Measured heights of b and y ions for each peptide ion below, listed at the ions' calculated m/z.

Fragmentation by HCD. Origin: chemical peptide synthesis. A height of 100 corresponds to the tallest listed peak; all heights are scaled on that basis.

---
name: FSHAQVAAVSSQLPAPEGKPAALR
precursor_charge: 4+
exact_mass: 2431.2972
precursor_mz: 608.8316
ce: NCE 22
peaks:
  553.819: 100  # y11++
  761.423: 31  # y15++
  610.362: 24  # y12++
  812.405: 18  # b8
  717.907: 18  # y14++
  663.844: 12  # b13++
  607.302: 12  # b12++
  668.350: 12  # b20+++
  456.240: 11  # b9++
  469.775: 11  # y9++
  674.391: 10  # y13++
  762.417: 10  # y23+++
  911.473: 10  # b9
  499.756: 10  # b10++
  406.706: 9  # b8++
  369.549: 6  # y11+++
  810.957: 6  # y16++
  741.368: 5  # b7
  543.272: 5  # b11++
  571.262: 5  # b5
  846.476: 4  # y17++
  507.951: 4  # y15+++
  371.188: 3  # b7++
  527.330: 3  # y5
  478.940: 2  # y14+++
  670.331: 2  # b6
  449.930: 1  # y13+++
  264.169: 1  # y5++

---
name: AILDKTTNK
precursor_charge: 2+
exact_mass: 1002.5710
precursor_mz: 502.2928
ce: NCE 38
peaks:
  147.113: 100  # y1
  819.457: 80  # y7
  185.128: 64  # b2
  706.373: 59  # y6
  591.346: 36  # y5
  362.203: 33  # y3
  463.251: 28  # y4
  261.156: 24  # y2

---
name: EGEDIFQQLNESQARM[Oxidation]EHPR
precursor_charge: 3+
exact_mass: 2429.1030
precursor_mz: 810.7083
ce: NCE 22
peaks:
  943.950: 100  # y15++
  870.416: 49  # y14++
  806.386: 44  # y13++
  742.357: 31  # y12++
  685.815: 19  # y11++
  544.225: 18  # b5
  1058.005: 13  # y17++
  1000.492: 13  # y16++
  431.141: 12  # b4
  691.293: 11  # b6
  564.272: 9  # y9++
  316.114: 6  # b3
  912.447: 5  # y7
  947.411: 4  # b8
  819.352: 4  # b7
  187.071: 3  # b2
  272.172: 2  # y2

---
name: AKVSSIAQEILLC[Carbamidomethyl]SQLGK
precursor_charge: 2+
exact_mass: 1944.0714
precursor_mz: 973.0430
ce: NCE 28
peaks:
  1359.730: 100  # y12
  918.508: 67  # y8
  692.340: 66  # y6
  805.424: 64  # y7
  1160.634: 50  # y10
  1031.592: 46  # y9
  1288.693: 46  # y11
  586.356: 45  # b6
  1027.578: 41  # b10
  200.139: 39  # b2
  299.208: 35  # b3
  914.494: 34  # b9
  1253.746: 34  # b12
  1140.662: 29  # b11
  657.393: 29  # b7
  204.134: 27  # y2
  532.309: 26  # y5
  317.218: 24  # y3
  1472.814: 22  # y13
  785.452: 20  # b8
  1559.846: 16  # y14
  147.113: 16  # y1
  386.240: 8  # b4
  1413.777: 8  # b13
  937.524: 7  # y17++
  473.272: 6  # b5

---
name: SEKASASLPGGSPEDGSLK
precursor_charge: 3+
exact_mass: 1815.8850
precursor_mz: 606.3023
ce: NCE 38
peaks:
  946.448: 100  # y10
  745.373: 92  # y7
  522.254: 75  # y11++
  404.250: 51  # y4
  1043.500: 43  # y11
  147.113: 36  # y1
  661.315: 34  # b7
  889.426: 31  # y9
  519.277: 30  # y5
  373.190: 22  # y7++
  574.283: 16  # b6
  832.405: 16  # y8
  774.399: 15  # b8
  217.082: 15  # b2
  260.197: 15  # y2
  648.320: 13  # y6
  416.214: 13  # b4
  345.177: 9  # b3
  347.229: 7  # y3
  503.246: 6  # b5
  173.092: 5  # b3++

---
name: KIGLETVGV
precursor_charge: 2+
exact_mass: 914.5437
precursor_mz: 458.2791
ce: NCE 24
peaks:
  741.451: 100  # b7
  175.108: 89  # y2
  798.472: 42  # b8
  642.382: 27  # b6
  118.086: 21  # y1
  412.292: 9  # b4
  541.334: 9  # b5
  274.176: 8  # y3
  504.266: 6  # y5
  399.740: 5  # b8++
  375.224: 4  # y4
  242.186: 3  # b2
  371.229: 2  # b7++
  674.372: 2  # y7
  321.695: 1  # b6++
  299.208: 1  # b3
  617.350: 1  # y6

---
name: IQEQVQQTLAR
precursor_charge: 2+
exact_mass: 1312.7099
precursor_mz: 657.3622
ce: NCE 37
peaks:
  1072.575: 100  # y9
  716.405: 65  # y6
  815.473: 51  # y7
  242.150: 48  # b2
  943.532: 43  # y8
  588.346: 30  # y5
  175.119: 25  # y1
  460.288: 21  # y4
  246.156: 15  # y2
  371.193: 12  # b3
  359.240: 11  # y3
  1200.633: 5  # y10
  499.251: 3  # b4
  598.320: 2  # b5
  726.378: 1  # b6

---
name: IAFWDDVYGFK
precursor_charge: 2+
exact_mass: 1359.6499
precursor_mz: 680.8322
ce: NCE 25
peaks:
  588.772: 100  # y9++
  1029.468: 85  # y8
  1176.536: 84  # y9
  843.388: 76  # y7
  185.128: 61  # b2
  1247.573: 38  # y10
  332.197: 23  # b3
  728.361: 15  # y6
  514.266: 13  # y4
  351.203: 12  # y3
  613.334: 7  # y5
  518.276: 5  # b4
  147.113: 5  # y1
  515.237: 5  # y8++
  624.290: 4  # y10++
  633.303: 3  # b5
  1010.462: 2  # b8
  847.398: 1  # b7
  1214.552: 1  # b10
  748.330: 1  # b6
  1067.483: 1  # b9

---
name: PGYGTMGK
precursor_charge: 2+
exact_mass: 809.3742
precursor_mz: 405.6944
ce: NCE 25
peaks:
  713.329: 100  # y7
  656.307: 37  # y6
  155.081: 36  # b2
  493.244: 23  # y5
  204.134: 13  # y2
  147.113: 11  # y1
  335.175: 8  # y3
  318.145: 6  # b3
  476.214: 5  # b5
  436.222: 3  # y4

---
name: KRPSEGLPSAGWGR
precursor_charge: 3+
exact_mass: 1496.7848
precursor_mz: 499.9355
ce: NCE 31
peaks:
  365.685: 100  # y7++
  730.363: 91  # y7
  768.436: 73  # b7
  633.310: 66  # y6
  546.278: 37  # y5
  655.352: 34  # b6
  475.241: 28  # y4
  384.722: 23  # b7++
  175.119: 9  # y1
  418.220: 6  # y3
  328.180: 6  # b6++
  598.331: 5  # b5
  285.203: 3  # b2
  433.248: 3  # b8++
  476.764: 3  # b9++
  232.140: 2  # y2
  469.288: 1  # b4
  685.352: 1  # y13++
  512.283: 1  # b10++

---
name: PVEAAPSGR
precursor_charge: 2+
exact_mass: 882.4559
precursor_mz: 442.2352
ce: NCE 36
peaks:
  687.342: 100  # y7
  558.299: 58  # y6
  786.410: 46  # y8
  416.225: 38  # y4
  197.128: 34  # b2
  175.119: 29  # y1
  487.262: 17  # y5
  326.171: 12  # b3
  397.208: 8  # b4

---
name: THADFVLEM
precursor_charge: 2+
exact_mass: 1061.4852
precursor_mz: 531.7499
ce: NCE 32
peaks:
  671.315: 100  # b6
  150.058: 61  # y1
  572.246: 52  # b5
  784.399: 39  # b7
  239.114: 17  # b2
  425.178: 16  # b4
  913.441: 15  # b8
  310.151: 8  # b3
  279.101: 7  # y2